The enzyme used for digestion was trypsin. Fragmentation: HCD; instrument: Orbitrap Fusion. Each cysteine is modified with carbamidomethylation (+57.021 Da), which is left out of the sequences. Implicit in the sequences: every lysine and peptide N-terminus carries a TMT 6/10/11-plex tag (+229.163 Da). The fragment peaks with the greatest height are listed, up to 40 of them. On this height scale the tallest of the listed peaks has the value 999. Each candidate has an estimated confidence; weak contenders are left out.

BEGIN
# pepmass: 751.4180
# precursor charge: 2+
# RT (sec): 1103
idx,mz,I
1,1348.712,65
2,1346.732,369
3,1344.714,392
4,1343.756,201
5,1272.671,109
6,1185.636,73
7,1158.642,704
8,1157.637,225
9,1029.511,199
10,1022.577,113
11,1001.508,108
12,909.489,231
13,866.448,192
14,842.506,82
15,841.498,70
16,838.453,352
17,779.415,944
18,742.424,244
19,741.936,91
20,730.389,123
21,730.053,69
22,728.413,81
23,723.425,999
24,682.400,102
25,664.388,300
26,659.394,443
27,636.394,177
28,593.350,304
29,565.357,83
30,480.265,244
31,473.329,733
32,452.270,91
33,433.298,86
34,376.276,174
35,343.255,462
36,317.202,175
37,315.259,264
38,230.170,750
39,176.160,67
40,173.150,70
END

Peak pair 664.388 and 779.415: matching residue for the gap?
The observed gap, 115.027, agrees with the residue mass of asparagine (N) with deamidation, 115.027.

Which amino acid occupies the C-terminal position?
The residue is lysine (K).

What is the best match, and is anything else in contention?
SYLAN(+0.98)SYPK, probability 0.99

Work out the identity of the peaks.
m/z 230.170: whole tag
m/z 317.202: b1
m/z 376.276: y1
m/z 452.270: a2
m/z 473.329: y2
m/z 480.265: b2
m/z 565.357: a3
m/z 593.350: b3
m/z 636.394: y3
m/z 664.388: b4
m/z 723.425: y4
m/z 779.415: b5
m/z 838.453: y5
m/z 866.448: b6
m/z 909.489: y6
m/z 1022.577: y7
m/z 1029.511: b7
m/z 1185.636: y8

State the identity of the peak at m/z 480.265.
At m/z 480.265 the ion is b2, which denotes the first 2 residues (SY), charge 1+.